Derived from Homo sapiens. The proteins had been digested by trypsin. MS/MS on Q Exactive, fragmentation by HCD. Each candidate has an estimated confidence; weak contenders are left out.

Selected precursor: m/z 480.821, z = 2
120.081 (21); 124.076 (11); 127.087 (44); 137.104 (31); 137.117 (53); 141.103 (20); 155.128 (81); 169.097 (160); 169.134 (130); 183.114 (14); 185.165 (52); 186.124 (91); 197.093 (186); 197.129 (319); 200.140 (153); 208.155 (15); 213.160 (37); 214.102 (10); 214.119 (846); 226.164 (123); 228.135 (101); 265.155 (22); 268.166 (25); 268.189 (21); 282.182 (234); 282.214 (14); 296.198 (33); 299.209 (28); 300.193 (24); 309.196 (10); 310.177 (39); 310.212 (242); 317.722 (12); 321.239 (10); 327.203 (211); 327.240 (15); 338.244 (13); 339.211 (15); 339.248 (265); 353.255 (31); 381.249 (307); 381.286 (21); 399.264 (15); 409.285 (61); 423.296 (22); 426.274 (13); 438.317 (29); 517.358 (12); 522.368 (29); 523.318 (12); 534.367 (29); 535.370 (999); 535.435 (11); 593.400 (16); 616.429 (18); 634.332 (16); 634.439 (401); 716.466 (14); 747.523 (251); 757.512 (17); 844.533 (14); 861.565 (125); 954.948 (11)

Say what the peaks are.
137.117,y1-H2O
155.128,y1
169.134,internal VP-CO
185.165,internal IV-CO
186.124,a2
197.093,b2-NH3
197.129,internal VP
200.140,internal NI-CO
208.155,y2-H2O
213.160,internal IV
214.119,b2
226.164,y2
228.135,internal NI
268.189,y5^2
296.198,internal VPV
299.209,a3
309.196,b3-H2O
310.177,b3-NH3
310.212,internal IVP
317.722,y6^2
321.239,y3-H2O
327.203,b3
339.248,y3
381.249,internal PVIA
426.274,b4
438.317,y4
535.370,y5
634.439,y6
747.523,y7
844.533,y8-NH3
861.565,y8

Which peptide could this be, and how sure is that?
{"VNIVPVIAK(+8)": "99%"}

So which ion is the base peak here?
m/z 535.370 is assigned as y5, that is, the last 5 residues (PVIAK), charge 1+.

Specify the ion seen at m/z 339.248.
The ion observed at m/z 339.248 is y3. It represents the last 3 residues (IAK), charge 1+.